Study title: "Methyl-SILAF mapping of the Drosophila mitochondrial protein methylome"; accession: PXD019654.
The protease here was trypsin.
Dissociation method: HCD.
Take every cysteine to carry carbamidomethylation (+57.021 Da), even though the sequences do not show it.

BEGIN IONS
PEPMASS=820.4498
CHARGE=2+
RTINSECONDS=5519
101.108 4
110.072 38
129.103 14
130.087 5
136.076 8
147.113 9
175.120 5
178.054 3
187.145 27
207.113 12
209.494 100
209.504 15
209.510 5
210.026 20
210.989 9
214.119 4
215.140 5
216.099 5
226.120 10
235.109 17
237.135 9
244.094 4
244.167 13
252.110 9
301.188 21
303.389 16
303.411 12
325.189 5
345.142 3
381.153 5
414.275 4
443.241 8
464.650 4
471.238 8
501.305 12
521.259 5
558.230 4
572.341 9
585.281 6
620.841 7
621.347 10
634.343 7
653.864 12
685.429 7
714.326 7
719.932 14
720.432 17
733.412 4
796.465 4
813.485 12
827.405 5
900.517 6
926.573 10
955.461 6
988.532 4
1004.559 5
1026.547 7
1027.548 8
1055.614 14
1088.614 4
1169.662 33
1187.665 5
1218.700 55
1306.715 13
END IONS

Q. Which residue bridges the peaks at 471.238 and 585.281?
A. Difference 114.043, in line with asparagine (N) (residue mass 114.043).

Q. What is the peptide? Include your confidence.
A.
  AYVHNELQIASIGPK (almost certain)

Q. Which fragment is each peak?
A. imm H 110.072 | y11+ 1169.662 | y3+ 301.188 | b2+ 235.109 | y1-H2O+ 129.103 | y10+ 1055.614 | y2+ 244.167 | y12+ 1306.715 | y8+ 813.485 | y12++ 653.864 | a2+ 207.113 | y5+ 501.305 | y9+ 926.573 | y6+ 572.341 | y1+ 147.113 | b4+ 471.238 | a4+ 443.241 | imm Y 136.076 | y7+ 685.429 | b6+ 714.326 | b8+ 955.461 | b5+ 585.281 | b7+ 827.405 | y1-NH3+ 130.087 | int HNE 381.153 | y4+ 414.275 | imm K 101.108 | y8-NH3+ 796.465

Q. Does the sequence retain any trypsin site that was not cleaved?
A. The peptide contains none.

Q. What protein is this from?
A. NADH-ubiquinone oxidoreductase 75 kDa subunit, mitochondrial (ND-75, Q94511), residues 432 to 446 (shared; other genes: 1).

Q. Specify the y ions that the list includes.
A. y1, y2, y3, y4, y5, y6, y7, y8, y9, y10, y11 and y12.